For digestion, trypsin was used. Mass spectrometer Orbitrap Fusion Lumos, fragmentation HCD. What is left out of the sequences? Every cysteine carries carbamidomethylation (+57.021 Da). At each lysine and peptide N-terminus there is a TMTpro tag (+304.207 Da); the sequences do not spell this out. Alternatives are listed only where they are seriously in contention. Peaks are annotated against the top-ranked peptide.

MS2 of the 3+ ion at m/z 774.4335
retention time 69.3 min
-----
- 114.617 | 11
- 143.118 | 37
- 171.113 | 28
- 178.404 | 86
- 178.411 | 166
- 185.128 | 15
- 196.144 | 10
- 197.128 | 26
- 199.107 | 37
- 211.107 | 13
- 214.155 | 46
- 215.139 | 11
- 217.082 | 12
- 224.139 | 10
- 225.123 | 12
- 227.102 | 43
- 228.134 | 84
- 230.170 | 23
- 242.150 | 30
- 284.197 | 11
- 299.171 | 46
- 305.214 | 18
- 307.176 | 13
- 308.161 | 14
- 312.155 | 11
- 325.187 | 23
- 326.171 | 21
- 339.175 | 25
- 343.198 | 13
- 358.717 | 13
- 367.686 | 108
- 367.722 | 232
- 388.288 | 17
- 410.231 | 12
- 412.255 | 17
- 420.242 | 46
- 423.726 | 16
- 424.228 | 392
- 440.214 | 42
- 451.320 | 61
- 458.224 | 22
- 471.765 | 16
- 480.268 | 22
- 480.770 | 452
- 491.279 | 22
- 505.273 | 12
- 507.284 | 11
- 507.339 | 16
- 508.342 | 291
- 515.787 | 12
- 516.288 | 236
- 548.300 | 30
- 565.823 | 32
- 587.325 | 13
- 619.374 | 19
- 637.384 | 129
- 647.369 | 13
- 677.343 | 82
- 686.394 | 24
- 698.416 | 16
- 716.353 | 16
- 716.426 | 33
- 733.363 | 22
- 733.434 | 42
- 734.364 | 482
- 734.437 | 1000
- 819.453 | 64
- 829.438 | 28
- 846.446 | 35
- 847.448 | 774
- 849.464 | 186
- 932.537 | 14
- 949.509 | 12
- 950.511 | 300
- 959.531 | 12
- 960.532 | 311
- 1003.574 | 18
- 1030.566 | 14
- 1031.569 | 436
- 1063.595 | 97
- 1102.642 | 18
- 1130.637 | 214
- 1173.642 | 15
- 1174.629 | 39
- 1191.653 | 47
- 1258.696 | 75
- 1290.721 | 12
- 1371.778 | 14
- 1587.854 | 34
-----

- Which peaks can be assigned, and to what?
  734.437 = y4, 847.448 = b6, 734.364 = b5, 1031.569 = b8, 960.532 = b7, 950.511 = y6, 508.342 = y2, 367.722 = y4++, 1130.637 = b9, 849.464 = y5, 637.384 = y3, 1063.595 = y7, 228.134 = int VQ, 677.343 = b4, 1258.696 = b10, 819.453 = a6, 451.320 = y1, 1191.653 = y8, 214.155 = int QI-CO, 420.242 = b1, 299.171 = int AVQ, 227.102 = int PE, 1174.629 = y8-NH3, 199.107 = int PE-CO, 143.118 = int GL-CO, 1587.854 = b13, 716.426 = y4-H2O, 548.300 = b3, 242.150 = int QI, 171.113 = int GL, 829.438 = b6-H2O, 197.128 = int IT-H2O, 325.187 = int QIT-H2O, 491.279 = b2, 458.224 = int QITD, 619.374 = y3-H2O, 305.214 = tag ion, 1003.574 = a8, 1102.642 = a9, 412.255 = int LAVQ, 716.353 = b5-H2O, 185.128 = int LA, 1173.642 = y8-H2O, 932.537 = a7, 1371.778 = b11, 358.717 = y4-H2O++, 587.325 = y8-H2O++, 343.198 = int QIT, 1290.721 = y9, 217.082 = int TD, 284.197 = int GLL, 215.139 = int IT

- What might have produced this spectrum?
  DAGEGLLAVQITDPEGK
Estimated confidence: very strong

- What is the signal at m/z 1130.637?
  Peak m/z 1130.637 -> b9: the first 9 residues (DAGEGLLAV), charge 1+.

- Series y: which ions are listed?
  y1, y2, y3, y4, y5, y6, y7, y8 and y9.

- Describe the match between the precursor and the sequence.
  The error is +0.7 ppm, given a calculated m/z of 774.4330.